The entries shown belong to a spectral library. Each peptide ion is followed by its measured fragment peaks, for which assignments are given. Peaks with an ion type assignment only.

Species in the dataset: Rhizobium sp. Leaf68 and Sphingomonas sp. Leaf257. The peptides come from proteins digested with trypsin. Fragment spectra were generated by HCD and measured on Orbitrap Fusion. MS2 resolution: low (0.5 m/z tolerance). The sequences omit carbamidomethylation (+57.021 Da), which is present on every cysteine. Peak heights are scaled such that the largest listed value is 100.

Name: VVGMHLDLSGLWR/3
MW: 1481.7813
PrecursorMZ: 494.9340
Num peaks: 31
110.20 15 immonium H
159.03 7 immonium W
171.16 94 a2
175.09 18 y1
199.17 18 b2
344.10 10 y2-NH3
361.16 19 y2
366.23 10 y6++ or y9+++
474.28 8 y3
476.99 10 b9++
524.26 3 b5
531.35 28 y4
532.25 4 y4 isotope
539.92 10 y9-H2O++
548.89 91 y9++
601.29 4 y5-NH3
614.33 5 y10++
618.35 43 y5
633.99 5 y11-H2O++
642.95 58 y11++
692.46 33 y12++
731.45 47 y6
732.46 9 y6 isotope
752.44 7 b7
828.41 5 y7-H2O
846.47 100 y7
847.42 22 y7 isotope
941.55 3 y8-H2O
959.58 75 y8
960.51 14 y8 isotope
1096.58 5 y9
Est. probability: 99%